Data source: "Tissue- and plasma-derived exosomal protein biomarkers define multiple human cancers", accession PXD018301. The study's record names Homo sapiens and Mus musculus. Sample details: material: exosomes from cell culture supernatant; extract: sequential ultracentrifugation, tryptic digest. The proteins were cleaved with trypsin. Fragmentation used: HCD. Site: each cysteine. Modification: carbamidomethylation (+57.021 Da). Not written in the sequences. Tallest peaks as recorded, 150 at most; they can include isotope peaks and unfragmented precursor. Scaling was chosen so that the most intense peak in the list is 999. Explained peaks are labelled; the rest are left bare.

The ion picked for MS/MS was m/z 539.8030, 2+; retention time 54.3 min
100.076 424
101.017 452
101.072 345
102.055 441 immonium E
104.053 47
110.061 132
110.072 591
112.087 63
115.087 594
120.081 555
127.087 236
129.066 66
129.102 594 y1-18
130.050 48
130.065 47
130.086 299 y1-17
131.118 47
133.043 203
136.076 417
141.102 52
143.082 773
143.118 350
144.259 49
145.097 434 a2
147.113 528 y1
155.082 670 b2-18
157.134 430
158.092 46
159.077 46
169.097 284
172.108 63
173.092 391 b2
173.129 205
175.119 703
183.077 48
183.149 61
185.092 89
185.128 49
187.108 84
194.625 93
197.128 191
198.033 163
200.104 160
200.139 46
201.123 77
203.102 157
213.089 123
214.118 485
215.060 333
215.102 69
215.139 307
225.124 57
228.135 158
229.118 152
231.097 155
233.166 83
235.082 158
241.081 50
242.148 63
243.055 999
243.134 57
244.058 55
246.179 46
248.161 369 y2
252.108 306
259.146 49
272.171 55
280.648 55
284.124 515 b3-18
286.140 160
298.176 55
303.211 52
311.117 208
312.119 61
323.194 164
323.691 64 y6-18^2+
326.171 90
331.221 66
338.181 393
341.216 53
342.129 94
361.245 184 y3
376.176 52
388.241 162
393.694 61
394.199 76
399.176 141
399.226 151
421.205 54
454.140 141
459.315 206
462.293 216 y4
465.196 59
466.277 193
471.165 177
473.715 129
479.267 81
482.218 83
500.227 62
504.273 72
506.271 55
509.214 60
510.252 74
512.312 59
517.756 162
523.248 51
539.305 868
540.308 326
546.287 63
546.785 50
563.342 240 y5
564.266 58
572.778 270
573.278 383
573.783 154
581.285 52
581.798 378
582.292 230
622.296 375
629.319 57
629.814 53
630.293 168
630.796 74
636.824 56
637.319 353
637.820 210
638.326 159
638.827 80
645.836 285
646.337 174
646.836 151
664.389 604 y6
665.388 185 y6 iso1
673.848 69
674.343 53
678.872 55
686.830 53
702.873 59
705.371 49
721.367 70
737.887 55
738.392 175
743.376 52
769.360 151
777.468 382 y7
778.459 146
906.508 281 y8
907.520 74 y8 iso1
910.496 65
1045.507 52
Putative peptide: ATEITTTITK
Confidence: 0.99
Error: -0.3 ppm; Share of listed intensity explained: 23%; Cleavages seen: 8 of 9; Protein match: Alpha-2-macroglobulin (A2M, Q7SIH1); Position in protein: 340-349; Residues the ladder does not order: A1-T2